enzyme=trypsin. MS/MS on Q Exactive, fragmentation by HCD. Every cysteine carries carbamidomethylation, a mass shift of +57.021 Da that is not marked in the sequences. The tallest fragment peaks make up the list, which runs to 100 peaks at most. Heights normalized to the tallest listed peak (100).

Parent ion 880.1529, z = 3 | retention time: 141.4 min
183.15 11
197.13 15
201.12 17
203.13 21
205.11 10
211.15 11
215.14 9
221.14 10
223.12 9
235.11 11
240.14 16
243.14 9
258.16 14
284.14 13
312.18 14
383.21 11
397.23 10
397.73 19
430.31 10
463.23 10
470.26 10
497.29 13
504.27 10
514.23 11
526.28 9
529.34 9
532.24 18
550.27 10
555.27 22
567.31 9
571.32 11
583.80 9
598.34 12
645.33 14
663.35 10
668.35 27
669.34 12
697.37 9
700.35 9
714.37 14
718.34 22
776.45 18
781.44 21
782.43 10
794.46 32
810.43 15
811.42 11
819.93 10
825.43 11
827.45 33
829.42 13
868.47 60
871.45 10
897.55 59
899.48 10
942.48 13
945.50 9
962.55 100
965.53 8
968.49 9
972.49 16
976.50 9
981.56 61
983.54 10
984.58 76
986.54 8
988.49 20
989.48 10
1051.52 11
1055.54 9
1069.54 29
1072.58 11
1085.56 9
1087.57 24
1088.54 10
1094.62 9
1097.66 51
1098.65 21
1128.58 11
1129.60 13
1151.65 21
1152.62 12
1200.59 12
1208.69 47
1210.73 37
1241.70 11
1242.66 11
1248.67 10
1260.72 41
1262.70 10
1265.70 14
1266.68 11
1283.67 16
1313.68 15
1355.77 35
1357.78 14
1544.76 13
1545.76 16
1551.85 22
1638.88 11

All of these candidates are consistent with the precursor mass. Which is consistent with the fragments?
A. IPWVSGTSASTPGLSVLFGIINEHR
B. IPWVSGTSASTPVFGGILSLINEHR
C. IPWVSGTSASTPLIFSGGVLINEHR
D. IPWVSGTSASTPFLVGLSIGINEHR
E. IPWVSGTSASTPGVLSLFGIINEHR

Pick B, IPWVSGTSASTPVFGGILSLINEHR. Matched ions (b and y): 9 for A, 17 for B, 9 for C, 8 for D and 9 for E.

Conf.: confident, 99%
Peak assignments:
183.15: a2
211.15: b2
312.18: y2
383.21: internal PWV
397.23: b3
555.27: y4
668.35: y5
776.45: y14(2+)
781.44: y6
810.43: b8-H2O
868.47: y7
899.48: b9
968.49: b10-H2O
981.56: y8
1069.54: b11-H2O
1087.57: b11
1094.62: y9
1151.65: y10
1208.69: y11
1283.67: b13
1355.77: y12
1544.76: b16
1545.76: b16 13C
1551.85: y14